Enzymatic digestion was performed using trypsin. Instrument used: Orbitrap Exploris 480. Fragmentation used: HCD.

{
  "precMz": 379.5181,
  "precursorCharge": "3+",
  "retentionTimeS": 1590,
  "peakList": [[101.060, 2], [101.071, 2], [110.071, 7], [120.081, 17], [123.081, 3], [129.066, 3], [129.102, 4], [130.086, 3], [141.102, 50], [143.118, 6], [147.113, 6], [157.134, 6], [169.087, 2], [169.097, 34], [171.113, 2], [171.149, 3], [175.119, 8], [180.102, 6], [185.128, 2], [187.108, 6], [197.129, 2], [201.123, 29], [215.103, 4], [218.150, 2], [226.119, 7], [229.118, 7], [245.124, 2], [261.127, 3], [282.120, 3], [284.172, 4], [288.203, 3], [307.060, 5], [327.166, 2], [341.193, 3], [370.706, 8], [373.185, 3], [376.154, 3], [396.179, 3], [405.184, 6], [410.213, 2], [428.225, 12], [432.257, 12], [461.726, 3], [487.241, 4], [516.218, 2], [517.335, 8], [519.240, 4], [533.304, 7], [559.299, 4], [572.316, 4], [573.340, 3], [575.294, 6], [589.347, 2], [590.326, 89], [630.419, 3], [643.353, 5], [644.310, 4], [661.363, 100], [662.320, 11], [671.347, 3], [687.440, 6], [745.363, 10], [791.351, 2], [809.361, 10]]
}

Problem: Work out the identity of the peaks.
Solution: 147.113 y1 +K; 284.172 y2 +H; 341.193 y3 +G; 428.225 y4 +S; 575.294 y5 +F; 662.320 y6 +S; 809.361 y7 +M[Oxidation]; 405.184 y7++; 461.726 y8++ +L; 519.240 y9++ +D; 215.103 b2 +VD; 129.102 y1-H2O; 130.086 y1-NH3; 410.213 y4-H2O; 644.310 y6-H2O; 745.363 y7-CH4SO; 791.351 y7-H2O; 373.185 y7-CH4SO++; 396.179 y7-H2O++; 487.241 y9-CH4SO++; 187.108 a2; 110.071 imm(H); 120.081 imm(F)

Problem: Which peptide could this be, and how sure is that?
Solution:
1. VDLM[Oxidation]SFSGHK (high, 99%)

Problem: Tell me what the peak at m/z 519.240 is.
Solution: The signal at m/z 519.240 is annotated y9++: the last 9 residues (DLMSFSGHK), charge 2+.

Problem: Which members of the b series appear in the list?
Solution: b2.

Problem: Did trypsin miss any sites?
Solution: No, none.

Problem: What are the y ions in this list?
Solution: y1, y2, y3, y4, y5, y6, y7, y8 and y9.